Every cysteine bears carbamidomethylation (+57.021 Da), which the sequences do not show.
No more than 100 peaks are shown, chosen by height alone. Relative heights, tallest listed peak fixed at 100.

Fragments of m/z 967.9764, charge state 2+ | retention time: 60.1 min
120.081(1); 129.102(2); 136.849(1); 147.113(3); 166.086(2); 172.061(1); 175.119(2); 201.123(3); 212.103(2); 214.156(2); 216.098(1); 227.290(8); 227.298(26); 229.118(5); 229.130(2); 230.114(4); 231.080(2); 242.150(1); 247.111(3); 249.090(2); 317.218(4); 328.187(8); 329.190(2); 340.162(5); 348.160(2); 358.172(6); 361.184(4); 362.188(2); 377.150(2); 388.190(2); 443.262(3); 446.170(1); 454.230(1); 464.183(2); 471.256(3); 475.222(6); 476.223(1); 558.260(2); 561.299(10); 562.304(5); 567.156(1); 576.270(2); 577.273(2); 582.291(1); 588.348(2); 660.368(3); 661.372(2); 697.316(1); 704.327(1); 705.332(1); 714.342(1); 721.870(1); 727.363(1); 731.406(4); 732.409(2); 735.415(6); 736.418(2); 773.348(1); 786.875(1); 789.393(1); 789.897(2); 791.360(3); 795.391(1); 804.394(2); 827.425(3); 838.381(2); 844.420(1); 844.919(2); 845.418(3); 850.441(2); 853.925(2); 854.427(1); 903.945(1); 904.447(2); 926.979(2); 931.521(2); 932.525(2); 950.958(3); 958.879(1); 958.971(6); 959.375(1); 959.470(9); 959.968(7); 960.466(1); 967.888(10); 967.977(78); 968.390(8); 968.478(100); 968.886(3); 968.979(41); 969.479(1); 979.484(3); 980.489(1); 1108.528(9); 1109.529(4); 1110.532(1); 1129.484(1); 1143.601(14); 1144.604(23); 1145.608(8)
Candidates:
  AGTQIENIEEDFRDGLK (0.99)
Chemical formula: C82H131N23O31; Theoretical neutral mass: 1933.9381 Da; Bond coverage: 13 of 16; Protein match: Alpha-actinin-1 (ACTN1, P12814); Taxon: Homo sapiens; Precursor neutral mass: 1933.938 Da
Interpreted peaks: 968.478 (parent^2 isotope); 967.977 (parent^2); 968.979 (parent^2 2nd isotope); 1108.528 (y9); 959.470 (parent-NH3^2); 959.968 (parent-NH3^2 isotope); 958.971 (parent-H2O^2); 358.172 (b4); 735.415 (y6); 340.162 (b4-H2O); 1109.529 (y9 isotope); 317.218 (y3); 230.114 (b3); 845.418 (y14-H2O^2 2nd isotope); 979.484 (y8); 443.262 (a5); 827.425 (b8); 471.256 (b5); 147.113 (y1); 736.418 (y6 isotope); 838.381 (b15^2); 904.447 (y15^2 isotope); 844.919 (y14-H2O^2 isotope); 588.348 (y5); 789.897 (y13^2 isotope); 212.103 (b3-H2O); 850.441 (y7); 129.102 (y1-H2O); 454.230 (b5-NH3); 960.466 (parent-NH3^2 2nd isotope); 903.945 (y15^2); 969.479 (parent^2 3rd isotope); 476.223 (FRDG internal); 844.420 (y14-H2O^2); 980.489 (y8 isotope); 714.342 (b7); 697.316 (b7-NH3); 582.291 (b6-H2O); 789.393 (y13^2); 1110.532 (y9 2nd isotope); 120.081 (immonium F)

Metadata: The sample originates from Homo sapiens. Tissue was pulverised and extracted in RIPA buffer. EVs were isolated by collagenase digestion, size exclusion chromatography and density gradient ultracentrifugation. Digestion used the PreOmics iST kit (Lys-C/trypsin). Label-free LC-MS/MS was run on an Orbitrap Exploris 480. Enzymatic digestion was performed using trypsin. Instrument = Orbitrap Exploris 480; fragmentation = HCD.